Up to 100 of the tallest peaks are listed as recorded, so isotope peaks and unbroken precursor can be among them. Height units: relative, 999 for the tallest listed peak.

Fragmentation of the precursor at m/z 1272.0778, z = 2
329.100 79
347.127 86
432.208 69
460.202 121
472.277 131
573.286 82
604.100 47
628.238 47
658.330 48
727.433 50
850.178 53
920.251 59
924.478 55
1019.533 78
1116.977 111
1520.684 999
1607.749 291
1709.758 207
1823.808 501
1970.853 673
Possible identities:
1) SSGDILFDTSPDSSDSNTYFIFK (prob. 0.90)
Formula: C113H163N25O42; Monoisotopic mass: 2542.1387 Da; Precursor error: +0.9 ppm; Bonds covered: 5 of 22; Order not fixed by the main ion series: S1-I5, D8-S10, P11-D15, S16-K23
What each peak is: 1019.53 -> y(8); 1520.68 -> y(13); 1823.81 -> y(16); 1970.85 -> y(17); 460.20 -> b(5); 573.29 -> b(6); 432.21 -> a(5)

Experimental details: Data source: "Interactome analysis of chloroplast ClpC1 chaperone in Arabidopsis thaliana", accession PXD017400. The origin of the sample is Arabidopsis thaliana. Strep-Tactin XT affinity purification, SDS-PAGE, 6 gel slices per lane, in-gel trypsin digestion, nanoLC C18 100 min gradient, Q Exactive data-dependent MS/MS. Recorded for this sample: material: rosette leaf, StrepTactin affinity eluate. Enzymatic digestion was performed using trypsin. The spectra were recorded on Q Exactive.